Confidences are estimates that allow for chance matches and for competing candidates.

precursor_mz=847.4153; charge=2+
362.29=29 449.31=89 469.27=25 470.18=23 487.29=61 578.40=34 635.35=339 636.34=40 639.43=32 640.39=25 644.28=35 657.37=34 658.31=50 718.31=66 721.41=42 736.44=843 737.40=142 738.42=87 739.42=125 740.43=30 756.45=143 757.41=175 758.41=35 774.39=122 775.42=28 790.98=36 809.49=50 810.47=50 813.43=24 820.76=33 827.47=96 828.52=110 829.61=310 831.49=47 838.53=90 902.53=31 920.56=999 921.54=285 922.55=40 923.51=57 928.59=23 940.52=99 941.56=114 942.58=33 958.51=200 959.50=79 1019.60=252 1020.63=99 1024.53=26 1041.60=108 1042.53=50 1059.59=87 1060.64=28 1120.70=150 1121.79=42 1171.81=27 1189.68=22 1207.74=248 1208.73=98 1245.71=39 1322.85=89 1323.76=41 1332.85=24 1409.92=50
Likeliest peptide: IGNSDSTVAITGESGTGK
Assignment confidence: 0.99
PTMs: none; Chemical formula: C68H116N20O30; Theoretical neutral mass: 1692.8166 Da; Precursor mass error: -0.3 ppm; Matched intensity: 84%; Backbone bonds with an ion: 11 of 17; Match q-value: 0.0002; Taxon: Clostridioides difficile; Neutral mass: 1692.816 Da
Fragment assignments:
362.29=29[y(4)] 449.31=89[y(5)] 469.27=25[b(5)-H2O] 470.18=23[n/a] 487.29=61[b(5)] 578.40=34[y(6)] 635.35=339[y(7)] 636.34=40[y(7) M+1] 639.43=32[n/a] 640.39=25[n/a] 644.28=35[n/a] 657.37=34[b(7)-H2O] 658.31=50[b(7)-NH3] 718.31=66[y(8)-H2O] 721.41=42[n/a] 736.44=843[y(8)] 737.40=142[y(8) M+1] 738.42=87[n/a] 739.42=125[n/a] 740.43=30[n/a] 756.45=143[b(8)-H2O] 757.41=175[b(8)-NH3] 758.41=35[b(8)-NH3 M+1] 774.39=122[b(8)] 775.42=28[b(8) M+1] 790.98=36[y(17)^2+] 809.49=50[n/a] 810.47=50[n/a] 813.43=24[n/a] 820.76=33[n/a] 827.47=96[b(9)-H2O] 828.52=110[b(9)-NH3] 829.61=310[n/a] 831.49=47[y(9)-H2O] 838.53=90[precursor-H2O^2+] 902.53=31[y(10)-H2O] 920.56=999[y(10)] 921.54=285[y(10) M+1] 922.55=40[n/a] 923.51=57[n/a] 928.59=23[n/a] 940.52=99[b(10)-H2O] 941.56=114[b(10)-NH3] 942.58=33[b(10)-NH3 M+1] 958.51=200[b(10)] 959.50=79[b(10) M+1] 1019.60=252[y(11)] 1020.63=99[y(11) M+1] 1024.53=26[n/a] 1041.60=108[b(11)-H2O] 1042.53=50[n/a] 1059.59=87[b(11)] 1060.64=28[b(11) M+1] 1120.70=150[y(12)] 1121.79=42[y(12) M+1] 1171.81=27[n/a] 1189.68=22[y(13)-H2O] 1207.74=248[y(13)] 1208.73=98[y(13) M+1] 1245.71=39[b(13)] 1322.85=89[y(14)] 1323.76=41[y(14) M+1] 1332.85=24[b(14)] 1409.92=50[n/a]

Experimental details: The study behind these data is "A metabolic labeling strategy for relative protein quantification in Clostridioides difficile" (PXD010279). The sample was obtained from Clostridioides difficile 630. Sample conditions: strain: 630Δerm; material: cells; extract: cytosolic protein fraction; medium: brain heart infusion (BHI) complex medium; time: late exponential phase; internal standard: 15N-labelled cells grown on 15N-CDCM. The proteins had been digested by trypsin. How were the spectra acquired? On LTQ Orbitrap Velos, using CID. The fragment scans are low resolution (about ±0.5 m/z).